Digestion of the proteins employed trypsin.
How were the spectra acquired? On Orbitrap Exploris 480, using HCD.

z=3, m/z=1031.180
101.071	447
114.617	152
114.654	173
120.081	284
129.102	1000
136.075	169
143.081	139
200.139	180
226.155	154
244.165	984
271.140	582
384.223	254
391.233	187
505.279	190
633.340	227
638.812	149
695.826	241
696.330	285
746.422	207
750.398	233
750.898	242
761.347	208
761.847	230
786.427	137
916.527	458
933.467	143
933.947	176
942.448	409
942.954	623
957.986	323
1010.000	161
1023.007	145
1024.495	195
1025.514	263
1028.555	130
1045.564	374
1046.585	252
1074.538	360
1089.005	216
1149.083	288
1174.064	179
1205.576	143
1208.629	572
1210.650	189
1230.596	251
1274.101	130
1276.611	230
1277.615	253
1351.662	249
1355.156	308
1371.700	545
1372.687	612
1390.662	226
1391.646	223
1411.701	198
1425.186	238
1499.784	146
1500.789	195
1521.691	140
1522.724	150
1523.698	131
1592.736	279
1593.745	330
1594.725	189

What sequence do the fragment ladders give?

The precursor, m/z 1031.180 with charge state 3+, has neutral mass 3090.518 Da.

Stepping through the y ions from the C-terminus, beginning from water plus a proton (19.018):
y2 244.165: +225.147 = a gap consistent with K + P
y3 391.233: +147.068 = F
y4 505.279: +114.046 = N
y5 633.340: +128.061 = Q
y6 746.422: +113.082 = L/I
y8 916.527: +170.105 = a gap consistent with A + V, or G + L/I
y9 1045.564: +129.037 = E
y10 1208.629: +163.065 = Y
y11 1371.700: +163.071 = Y
y12 1499.784: +128.084 = K
Last y -> MH+ (whole peptide): 1591.74 = an open gap

From a start of one proton (1.007), the b ions read from the N-terminal end:
b2 143.081: +142.074 = a mass that would fit A + A
b3 271.140: +128.059 = Q
b4 384.223: +113.083 = L/I
b(n) 1074.538: +690.315 = an open gap
b(n) 1205.576: +131.038 = M
b(n) 1276.611: +71.035 = A
b(n) 1390.662: +114.051 = N
b(n) 1521.691: +131.029 = M
b(n) 1592.736: +71.045 = A

What the steps support is (142.074 Da)QL(690.315 Da)MANMAKYYE(170.105 Da)LQNF(225.147 Da); they leave the rest open. I and L are not distinguished.

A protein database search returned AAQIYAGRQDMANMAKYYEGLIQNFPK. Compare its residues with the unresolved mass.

Gap 142.074 -> AA (142.074)
Gap 690.315 -> YAGRQD (690.309)
Gap 170.105 -> GL (170.106)
Gap 225.147 -> PK (225.148)
The whole peptide comes to 3090.506 Da, against 3090.518 measured.

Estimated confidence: 0.99
What each peak is: y2+ +PK at 244.165, y3+ +F at 391.233, y4+ +N at 505.279, y5+ +Q at 633.340, y6+ +I at 746.422, y8+ +GL at 916.527, y9+ +E at 1045.564, y10+ +Y at 1208.629, y11+ +Y at 1371.700, y12+ +K at 1499.784, y12++ at 750.398, b2+ +AA at 143.081, b3+ +Q at 271.140, b4+ +I at 384.223, b10+ at 1074.538, b11+ +M at 1205.576, b12+ +A at 1276.611, b12++ at 638.812, b13+ +N at 1390.662, b13++ at 695.826, b14+ +M at 1521.691, b14++ at 761.347, b15+ +A at 1592.736, b17++ +KY at 942.448, y1-H2O+ at 129.102, y2-H2O+ at 226.155, y9-NH3+ at 1028.555, b17-NH3++ at 933.947, precursor-NH3+++ at 1025.514, internal-AK at 200.139, imm. Q at 101.071, imm. F at 120.081, imm. Y at 136.075, b13++ isotope at 696.330, y12++ isotope at 750.898, b14++ isotope at 761.847, b17++ isotope at 942.954, b12+ isotope at 1277.615, y12+ isotope at 1500.789, b15+ isotope at 1593.745